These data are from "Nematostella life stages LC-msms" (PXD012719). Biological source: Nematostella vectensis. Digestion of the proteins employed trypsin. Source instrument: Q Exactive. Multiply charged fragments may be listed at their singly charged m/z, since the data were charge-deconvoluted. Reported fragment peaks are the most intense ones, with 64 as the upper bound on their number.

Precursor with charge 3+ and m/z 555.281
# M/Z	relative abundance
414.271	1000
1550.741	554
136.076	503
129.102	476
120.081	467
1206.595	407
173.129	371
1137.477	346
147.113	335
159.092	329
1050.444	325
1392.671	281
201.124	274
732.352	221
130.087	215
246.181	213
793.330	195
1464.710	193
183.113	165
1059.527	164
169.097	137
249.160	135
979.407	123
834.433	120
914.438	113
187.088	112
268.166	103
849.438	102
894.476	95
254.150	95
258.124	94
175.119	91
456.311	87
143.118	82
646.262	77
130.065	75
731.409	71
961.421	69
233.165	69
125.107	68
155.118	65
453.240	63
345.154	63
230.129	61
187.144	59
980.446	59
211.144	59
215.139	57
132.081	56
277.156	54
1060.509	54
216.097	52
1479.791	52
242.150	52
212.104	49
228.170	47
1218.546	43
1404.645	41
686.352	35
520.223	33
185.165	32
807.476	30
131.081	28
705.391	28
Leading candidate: LSAWFGGMREDPAVK
Estimated confidence: 99%
Mods: none
Formula: C75H114N20O21S
Calculated mass: 1662.8188 Da
Intensity explained: 60%
Bonds covered: 8 of 14
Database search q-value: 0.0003
Observed mass: 1662.821 Da
Order not fixed by the main ion series: G6-D11, P12-A13
Assignments: 120.081: F immonium, 129.102: y_1-H2O, 130.087: y_1-NH3, 147.113: y_1, 159.092: W immonium, 169.097: int. PA, 173.129: a_2, 183.113: b_2-H2O, 201.124: b_2, 228.170: y_2-H2O, 230.129: int. AW-CO, 246.181: y_2, 254.150: b_3-H2O, 258.124: int. AW, 268.166: int. PAV, 345.154: int. SAW, 414.271: y_4, 732.352: y_13++, 1059.527: y_10, 1206.595: y_11, 1392.671: y_12, 1550.741: y_14